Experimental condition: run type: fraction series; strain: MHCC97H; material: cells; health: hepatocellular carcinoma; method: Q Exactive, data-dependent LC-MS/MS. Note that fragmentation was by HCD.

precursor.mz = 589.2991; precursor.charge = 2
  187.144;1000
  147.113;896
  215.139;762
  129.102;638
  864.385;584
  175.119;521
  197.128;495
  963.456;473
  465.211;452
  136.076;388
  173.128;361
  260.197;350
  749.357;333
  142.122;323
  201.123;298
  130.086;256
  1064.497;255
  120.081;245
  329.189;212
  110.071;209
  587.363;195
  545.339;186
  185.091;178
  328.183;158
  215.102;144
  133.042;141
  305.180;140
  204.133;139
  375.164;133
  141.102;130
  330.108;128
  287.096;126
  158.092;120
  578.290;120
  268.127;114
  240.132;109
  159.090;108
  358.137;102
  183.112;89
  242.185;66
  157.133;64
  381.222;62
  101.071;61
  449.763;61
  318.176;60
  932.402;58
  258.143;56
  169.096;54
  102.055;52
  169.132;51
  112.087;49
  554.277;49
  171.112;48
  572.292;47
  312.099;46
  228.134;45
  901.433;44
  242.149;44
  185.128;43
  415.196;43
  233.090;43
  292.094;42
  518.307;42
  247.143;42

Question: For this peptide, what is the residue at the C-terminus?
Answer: It is lysine (K).

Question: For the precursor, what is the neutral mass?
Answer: 1176.584 Da, obtained as 2 × (m/z − 1.00728).

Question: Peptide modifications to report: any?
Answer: Yes. The peptide carries the following: carbamidomethylation on C8.

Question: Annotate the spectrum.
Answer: y1 +K (147.113), y2 +G (204.133), y3 +T (305.180), y4 +C(+57.02) (465.211), y5 +I (578.290), y7 +GN (749.357), y8 +D (864.385), y9 +V (963.456), y10 +T (1064.497), b2 +IT (215.139), y1-H2O (129.102), y1-NH3 (130.086), b2-H2O (197.128), a2 (187.144), internal TV-CO (173.128), internal TV-H2O (183.112), internal TV (201.123), internal VD (215.102), internal NI (228.134), internal DGN (287.096), C(cam) immonium (133.042)

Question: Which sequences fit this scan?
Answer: ITVDGNIC(+57.02)TGK [firm, 99%]